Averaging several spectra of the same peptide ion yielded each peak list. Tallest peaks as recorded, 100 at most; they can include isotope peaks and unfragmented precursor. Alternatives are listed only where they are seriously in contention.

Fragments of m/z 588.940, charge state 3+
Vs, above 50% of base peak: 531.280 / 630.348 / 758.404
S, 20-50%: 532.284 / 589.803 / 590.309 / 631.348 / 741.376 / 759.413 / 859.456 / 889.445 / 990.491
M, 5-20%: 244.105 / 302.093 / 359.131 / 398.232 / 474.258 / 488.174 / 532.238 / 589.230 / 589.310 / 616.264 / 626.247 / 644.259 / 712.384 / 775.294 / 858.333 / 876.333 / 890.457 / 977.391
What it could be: {"GWDEGVMTMQVGEVAR": "99%"}
Mods: none; Formula: C74H117N21O25S2; Explained intensity: 76%; Stretches of unproven order: G1-W2, G5-V6, E13-R16
Fragment matches: 531.280 is y5; 630.348 is y6; 758.404 is y7; 532.284 is y5 iso1; 759.413 is y7 iso1; 741.376 is y7-NH3; 631.348 is y6 iso1; 889.445 is y8; 990.491 is y9; 858.333 is b8-H2O; 644.259 is b6; 488.174 is b4; 302.093 is internal DEG; 474.258 is y4; 890.457 is y8 iso1; 616.264 is a6; 359.131 is b3; 775.294 is b7; 876.333 is b8; 244.105 is b2; 626.247 is b6-H2O

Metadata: Sample origin: Zea mays. Fragmentation = CID.